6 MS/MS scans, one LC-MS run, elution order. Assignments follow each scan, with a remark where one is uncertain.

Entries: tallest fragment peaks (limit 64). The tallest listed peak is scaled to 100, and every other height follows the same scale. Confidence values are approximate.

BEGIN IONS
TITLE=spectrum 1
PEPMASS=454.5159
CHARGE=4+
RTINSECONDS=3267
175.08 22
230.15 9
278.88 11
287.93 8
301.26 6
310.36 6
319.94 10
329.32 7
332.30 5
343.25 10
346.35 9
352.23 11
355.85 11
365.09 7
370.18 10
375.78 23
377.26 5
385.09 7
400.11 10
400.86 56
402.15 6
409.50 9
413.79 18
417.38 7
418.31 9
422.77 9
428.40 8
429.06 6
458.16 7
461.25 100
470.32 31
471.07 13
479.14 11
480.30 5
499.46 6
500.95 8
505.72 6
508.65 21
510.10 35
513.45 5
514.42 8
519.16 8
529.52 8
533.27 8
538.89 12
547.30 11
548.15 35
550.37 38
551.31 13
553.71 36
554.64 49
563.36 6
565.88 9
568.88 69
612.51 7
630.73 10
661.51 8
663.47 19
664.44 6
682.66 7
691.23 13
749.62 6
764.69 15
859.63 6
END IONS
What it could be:
#1 (+229.16)-AVREDRPVIDFLR, probability 98%
Modifications: a TMT 6/10/11-plex tag on the N-terminus | Elemental formula: C78[13C]4H136N23[15N]O22
Ions assigned: 461.25 (b(10)^3+), 400.86 (b(5)^2+), 550.37 (y(4)), 548.15 (b(12)^3+), 510.10 (b(11)^3+), 175.08 (y(1)), 508.65 (y(8)^2+), 663.47 (y(5)), 764.69 (b(11)^2+), 691.23 (b(10)^2+), 551.31 (y(4) iso1), 352.23 (b(7)^3+), 278.88 (b(3)^2+), 479.14 (b(6)^2+), 400.11 (b(2)), 343.25 (b(4)^2+), 630.73 (y(10)^2+), 422.77 (b(9)^3+), 565.88 (y(9)^2+), 418.31 (y(3)-NH3), 533.27 (y(4)-NH3), 301.26 (b(1)), 664.44 (y(5) iso1), 859.63 (y(7)), 332.30 (y(5)^2+)

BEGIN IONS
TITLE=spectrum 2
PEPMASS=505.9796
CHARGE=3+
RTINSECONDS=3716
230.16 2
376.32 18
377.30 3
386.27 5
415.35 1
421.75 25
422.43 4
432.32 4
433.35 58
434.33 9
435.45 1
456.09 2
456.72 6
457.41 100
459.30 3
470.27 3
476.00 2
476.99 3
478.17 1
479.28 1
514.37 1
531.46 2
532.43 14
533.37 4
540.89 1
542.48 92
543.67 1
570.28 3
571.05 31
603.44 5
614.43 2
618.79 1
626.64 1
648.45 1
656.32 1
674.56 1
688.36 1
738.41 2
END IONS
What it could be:
#1 (+229.16)-GSALAAAAAAVGK(+229.16), probability 90%
Modifications: a TMT 6/10/11-plex tag on the N-terminus and a TMT 6/10/11-plex tag on K13 | Elemental formula: C61[13C]8H120N16[15N]2O19 | Protein's organism: Pelagomonas calceolata
Ions assigned: 457.41 (b(9)^2+), 542.48 (b(11)^2+), 433.35 (y(2)), 571.05 (b(12)^2+), 421.75 (b(8)^2+), 376.32 (y(1)), 532.43 (y(3)), 434.33 (y(2) iso1), 386.27 (b(7)^2+), 603.44 (y(4))

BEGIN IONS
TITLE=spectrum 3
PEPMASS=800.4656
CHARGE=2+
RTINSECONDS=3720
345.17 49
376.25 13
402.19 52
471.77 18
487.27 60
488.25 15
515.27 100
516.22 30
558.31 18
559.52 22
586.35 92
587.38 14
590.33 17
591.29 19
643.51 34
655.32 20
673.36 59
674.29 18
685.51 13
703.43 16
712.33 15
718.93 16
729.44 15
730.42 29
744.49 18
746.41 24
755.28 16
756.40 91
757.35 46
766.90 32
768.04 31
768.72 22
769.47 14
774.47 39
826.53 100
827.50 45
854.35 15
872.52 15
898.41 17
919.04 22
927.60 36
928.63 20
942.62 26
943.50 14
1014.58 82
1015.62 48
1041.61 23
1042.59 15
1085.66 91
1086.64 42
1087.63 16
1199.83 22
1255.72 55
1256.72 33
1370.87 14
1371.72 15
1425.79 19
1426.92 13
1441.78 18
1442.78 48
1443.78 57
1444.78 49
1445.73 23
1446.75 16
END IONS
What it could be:
#1 (+229.16)-DGLASTPAVSALIR, probability 99%
Modifications: a TMT 6/10/11-plex tag on the N-terminus | Elemental formula: C67[13C]4H123N18[15N]O22 | Protein's organism: Pelagomonas calceolata
Ions assigned: 515.27 (b(3)), 826.53 (y(8)), 586.35 (b(4)), 1085.66 (y(11)), 756.40 (b(6)-H2O), 1014.58 (y(10)), 487.27 (a(3)), 673.36 (b(5)), 1255.72 (y(13)), 402.19 (b(2)), 345.17 (b(1)), 1015.62 (y(10) iso1), 757.35 (b(6)-H2O iso1), 827.50 (y(8) iso1), 1086.64 (y(11) iso1), 774.47 (b(6)), 927.60 (y(9)), 1256.72 (y(13) iso1), 516.22 (b(3) iso1), 942.62 (b(8)), 746.41 (a(6)), 1041.61 (b(9)), 655.32 (b(5)-H2O), 928.63 (y(9) iso1), 1425.79 (b(13)), 558.31 (a(4)), 674.29 (b(5) iso1), 729.44 (y(7)), 1042.59 (b(9) iso1), 587.38 (b(4) iso1), 943.50 (b(8) iso1), 1426.92 (b(13) iso1)

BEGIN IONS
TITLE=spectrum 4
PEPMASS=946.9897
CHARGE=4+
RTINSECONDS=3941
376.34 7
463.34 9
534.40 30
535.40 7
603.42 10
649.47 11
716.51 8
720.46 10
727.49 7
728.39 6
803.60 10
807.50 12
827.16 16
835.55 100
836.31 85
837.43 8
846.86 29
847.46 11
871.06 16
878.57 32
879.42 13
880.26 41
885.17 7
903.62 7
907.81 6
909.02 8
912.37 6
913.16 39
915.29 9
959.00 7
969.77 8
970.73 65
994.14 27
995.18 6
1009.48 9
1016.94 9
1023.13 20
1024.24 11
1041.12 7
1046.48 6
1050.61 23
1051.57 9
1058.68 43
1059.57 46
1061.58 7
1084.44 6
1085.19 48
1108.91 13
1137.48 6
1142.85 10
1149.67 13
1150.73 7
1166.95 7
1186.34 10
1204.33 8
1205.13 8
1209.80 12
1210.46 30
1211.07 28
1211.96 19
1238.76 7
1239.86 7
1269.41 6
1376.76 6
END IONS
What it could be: no confident match

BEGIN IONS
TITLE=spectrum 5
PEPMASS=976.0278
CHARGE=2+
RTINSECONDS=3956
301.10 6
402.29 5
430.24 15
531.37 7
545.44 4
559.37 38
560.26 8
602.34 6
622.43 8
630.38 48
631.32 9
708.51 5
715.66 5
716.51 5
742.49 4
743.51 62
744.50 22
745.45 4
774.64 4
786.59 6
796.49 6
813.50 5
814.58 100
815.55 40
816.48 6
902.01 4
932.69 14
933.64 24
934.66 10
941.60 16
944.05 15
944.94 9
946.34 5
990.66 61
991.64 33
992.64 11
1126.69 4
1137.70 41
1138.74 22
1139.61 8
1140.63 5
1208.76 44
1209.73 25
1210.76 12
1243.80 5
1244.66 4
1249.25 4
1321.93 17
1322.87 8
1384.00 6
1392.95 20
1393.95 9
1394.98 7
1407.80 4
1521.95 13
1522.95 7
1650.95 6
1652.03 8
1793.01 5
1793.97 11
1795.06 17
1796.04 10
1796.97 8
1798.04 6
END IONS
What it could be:
#1 (+229.16)-AEEALAFPNAYGLTVR, probability 99%
Modifications: a TMT 6/10/11-plex tag on the N-terminus | Elemental formula: C86[13C]4H140N21[15N]O26
Ions assigned: 814.58 (b(6)), 743.51 (b(5)), 990.66 (y(9)), 630.38 (b(4)), 1208.76 (y(11)), 1137.70 (y(10)), 815.55 (b(6) iso1), 559.37 (b(3)), 991.64 (y(9) iso1), 1209.73 (y(11) iso1), 933.64 (a(7)), 1138.74 (y(10) iso1), 744.50 (b(5) iso1), 1392.95 (y(13)), 1321.93 (y(12)), 430.24 (b(2)), 1521.95 (y(14)), 1393.95 (y(13) iso1), 631.32 (b(4) iso1), 1322.87 (y(12) iso1), 560.26 (b(3) iso1), 1652.03 (y(15) iso1), 1522.95 (y(14) iso1), 531.37 (a(3)), 602.34 (a(4)), 1650.95 (y(15)), 796.49 (b(6)-H2O), 786.59 (a(6)), 715.66 (a(5)), 402.29 (a(2)), 1243.80 (b(10)), 708.51 (y(6)), 1244.66 (b(10) iso1), 545.44 (y(5))

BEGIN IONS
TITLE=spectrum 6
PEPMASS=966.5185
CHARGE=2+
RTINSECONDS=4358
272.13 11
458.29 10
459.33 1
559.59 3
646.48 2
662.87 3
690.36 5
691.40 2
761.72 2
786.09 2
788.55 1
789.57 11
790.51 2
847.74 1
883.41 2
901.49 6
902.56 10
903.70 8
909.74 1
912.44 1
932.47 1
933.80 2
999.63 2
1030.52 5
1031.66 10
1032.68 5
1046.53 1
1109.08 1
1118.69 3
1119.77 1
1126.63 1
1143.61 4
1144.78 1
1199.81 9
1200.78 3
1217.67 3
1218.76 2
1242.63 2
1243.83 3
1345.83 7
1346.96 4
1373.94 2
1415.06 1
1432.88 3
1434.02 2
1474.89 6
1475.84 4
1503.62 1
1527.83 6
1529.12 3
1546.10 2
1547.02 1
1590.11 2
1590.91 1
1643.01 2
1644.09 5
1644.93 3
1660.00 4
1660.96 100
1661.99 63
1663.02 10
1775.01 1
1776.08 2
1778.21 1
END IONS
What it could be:
#1 (+229.16)-LDTMVLESVQSIDPR, probability 99%
Modifications: a TMT 6/10/11-plex tag on the N-terminus | Elemental formula: C80[13C]4H143N20[15N]O28S | Protein's organism: Pelagomonas calceolata
Ions assigned: 1660.96 (b(13)), 1661.99 (b(13) iso1), 272.13 (y(2)), 789.57 (b(5)), 1031.66 (b(7)), 902.56 (b(6)), 458.29 (b(2)), 1199.81 (b(9)-H2O), 1345.83 (b(10)), 1474.89 (y(13)), 1527.83 (b(12)-H2O), 901.49 (y(8)), 690.36 (b(4)), 1032.68 (b(7) iso1), 1030.52 (y(9)), 1475.84 (y(13) iso1), 1346.96 (b(10) iso1), 1143.61 (y(10)), 1217.67 (b(9)), 1118.69 (b(8)), 559.59 (b(3)), 1432.88 (b(11)), 1200.78 (b(9)-H2O iso1), 1242.63 (y(11)), 1546.10 (b(12)), 790.51 (b(5) iso1), 691.40 (b(4) iso1), 1218.76 (b(9) iso1), 1434.02 (b(11) iso1), 459.33 (b(2) iso1), 1144.78 (y(10) iso1), 1547.02 (b(12) iso1), 1119.77 (b(8) iso1)

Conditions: Sample species: Pelagomonas calceolata. Recorded for this sample: strain: CCMP1756; material: cells; medium: Aquil synthetic seawater; mixed conditions: iron replete, deplete and resupply at high and low light, day and night, plus pooled reference; fraction: 10. Protein digestion was performed with trypsin. Which instrument and fragmentation? LTQ Orbitrap Velos and CID. Fragments were measured at unit resolution, so match them within 0.5 m/z.